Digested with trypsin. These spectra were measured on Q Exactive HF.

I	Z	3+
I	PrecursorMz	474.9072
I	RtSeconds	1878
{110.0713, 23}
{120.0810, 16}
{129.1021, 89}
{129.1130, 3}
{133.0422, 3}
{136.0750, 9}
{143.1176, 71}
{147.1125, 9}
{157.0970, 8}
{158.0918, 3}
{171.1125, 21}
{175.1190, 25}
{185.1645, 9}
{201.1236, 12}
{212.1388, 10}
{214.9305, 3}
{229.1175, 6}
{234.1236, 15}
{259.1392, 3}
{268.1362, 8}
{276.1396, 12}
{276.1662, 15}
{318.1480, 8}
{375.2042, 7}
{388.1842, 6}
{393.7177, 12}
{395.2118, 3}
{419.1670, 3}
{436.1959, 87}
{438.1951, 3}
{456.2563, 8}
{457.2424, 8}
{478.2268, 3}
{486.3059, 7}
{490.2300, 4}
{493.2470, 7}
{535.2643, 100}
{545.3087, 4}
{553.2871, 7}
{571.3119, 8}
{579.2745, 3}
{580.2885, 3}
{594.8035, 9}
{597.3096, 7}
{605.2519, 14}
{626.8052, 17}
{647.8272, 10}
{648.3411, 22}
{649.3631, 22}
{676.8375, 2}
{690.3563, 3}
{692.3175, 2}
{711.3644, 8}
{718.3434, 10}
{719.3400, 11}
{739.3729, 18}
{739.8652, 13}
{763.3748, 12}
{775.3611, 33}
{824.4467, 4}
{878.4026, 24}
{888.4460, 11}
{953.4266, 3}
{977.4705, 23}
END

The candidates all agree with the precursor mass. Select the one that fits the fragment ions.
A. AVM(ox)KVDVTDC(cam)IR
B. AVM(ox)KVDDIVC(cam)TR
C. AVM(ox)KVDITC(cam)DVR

B (AVM(ox)KVDDIVC(cam)TR).

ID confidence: 99%
Peak identities:
m/z 129.11: imm R
m/z 133.04: imm C(cam)
m/z 143.12: a2
m/z 158.09: y1-NH3
m/z 171.11: b2
m/z 175.12: y1
m/z 201.12: int DI-CO
m/z 229.12: int DI
m/z 259.14: y2-NH3
m/z 268.14: y4++
m/z 276.14: int M(ox)K
m/z 276.17: y2
m/z 318.15: b3
m/z 375.20: int VM(ox)K
m/z 388.18: b7++
m/z 419.17: y3-NH3
m/z 436.20: y3
m/z 490.23: int M(ox)KVD
m/z 535.26: y4
m/z 545.31: b5
m/z 553.29: y9++
m/z 594.80: y10-CH4SO++
m/z 626.81: y10++
m/z 711.36: b7-CH4SO
m/z 763.37: y6
m/z 775.36: b7
m/z 824.45: b8-CH4SO
m/z 878.40: y7
m/z 888.45: b8
m/z 977.47: y8